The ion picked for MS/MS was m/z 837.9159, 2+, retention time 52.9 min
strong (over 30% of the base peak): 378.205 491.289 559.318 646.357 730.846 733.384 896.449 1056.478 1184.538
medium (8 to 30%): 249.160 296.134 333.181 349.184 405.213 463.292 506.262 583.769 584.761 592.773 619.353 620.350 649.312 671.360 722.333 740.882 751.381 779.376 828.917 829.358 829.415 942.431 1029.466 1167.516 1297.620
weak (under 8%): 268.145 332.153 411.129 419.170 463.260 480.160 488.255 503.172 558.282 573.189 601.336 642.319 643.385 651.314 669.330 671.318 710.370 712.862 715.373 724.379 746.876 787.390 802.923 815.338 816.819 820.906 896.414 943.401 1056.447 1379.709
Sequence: TLYIQC[Carbamidomethyl]YSSPISSR, probability 99%
PTMs: carbamidomethylation on C6
Calculated monoisotopic mass: 1673.8083 Da
Error: +5.3 ppm
Bond coverage: 10 of 13
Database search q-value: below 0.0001
Observed mass: 1673.817 Da
Order taken from the database: P10-I11, S12-R14
Fragment ions: 332.153: y3-NH3, 349.184: y3, 378.205: b3, 405.213: int. YIQ, 463.292: a4, 491.289: b4, 559.318: y5, 583.769: y10-H2O^2+, 592.773: y10^2+, 601.336: b5-H2O, 619.353: b5, 646.357: y6, 649.312: y11^2+, 715.373: y7-H2O, 722.333: y12-NH3^2+, 730.846: y12^2+, 733.384: y7, 751.381: a6, 779.376: b6, 787.390: y13^2+, 828.917: prec-H2O^2+, 829.415: prec-H2O^2+ 13C, 896.449: y8, 942.431: b7, 1029.466: b8, 1056.478: y9, 1167.516: y10-NH3, 1184.538: y10, 1297.620: y11

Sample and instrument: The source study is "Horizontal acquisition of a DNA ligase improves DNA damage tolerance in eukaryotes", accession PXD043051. Sample: Adineta vaga. Conditions of this sample: material: whole animal soluble protein extract. Protease for the digest: trypsin. Instrument = timsTOF Pro.